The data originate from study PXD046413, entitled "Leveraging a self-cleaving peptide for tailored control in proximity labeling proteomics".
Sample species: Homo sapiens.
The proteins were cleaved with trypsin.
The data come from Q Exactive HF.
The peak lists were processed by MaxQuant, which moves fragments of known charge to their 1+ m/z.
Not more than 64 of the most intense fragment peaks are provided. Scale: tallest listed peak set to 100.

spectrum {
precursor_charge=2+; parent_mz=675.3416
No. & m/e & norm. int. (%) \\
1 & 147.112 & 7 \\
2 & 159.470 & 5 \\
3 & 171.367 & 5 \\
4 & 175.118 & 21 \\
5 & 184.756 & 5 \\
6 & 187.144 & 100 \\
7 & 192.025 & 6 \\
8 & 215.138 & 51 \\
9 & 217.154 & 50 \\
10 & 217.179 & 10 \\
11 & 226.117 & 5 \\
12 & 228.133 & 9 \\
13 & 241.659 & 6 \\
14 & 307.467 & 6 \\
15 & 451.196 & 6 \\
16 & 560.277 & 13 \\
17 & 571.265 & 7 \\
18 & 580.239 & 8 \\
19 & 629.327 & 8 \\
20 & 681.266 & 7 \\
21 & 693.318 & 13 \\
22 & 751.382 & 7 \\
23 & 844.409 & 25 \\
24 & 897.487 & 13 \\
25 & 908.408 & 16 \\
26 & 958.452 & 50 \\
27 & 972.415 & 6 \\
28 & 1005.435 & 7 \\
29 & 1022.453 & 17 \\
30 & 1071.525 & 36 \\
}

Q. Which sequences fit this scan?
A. TLLNSQLEM[Oxidation]ER - 99%

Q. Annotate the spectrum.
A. 187.144 a2; 215.138 b2; 958.452 y8-CH4SO; 844.409 y7-CH4SO; 175.118 y1; 1022.453 y8; 908.408 y7; 693.318 y5; 228.133 LN internal; 629.327 y5-CH4SO; 580.239 y4; 1005.435 y8-NH3; 451.196 y3

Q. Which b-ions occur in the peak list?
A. b2.

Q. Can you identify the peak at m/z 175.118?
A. The peak at m/z 175.118 belongs to y1, i.e. the last residue (R), charge 1+.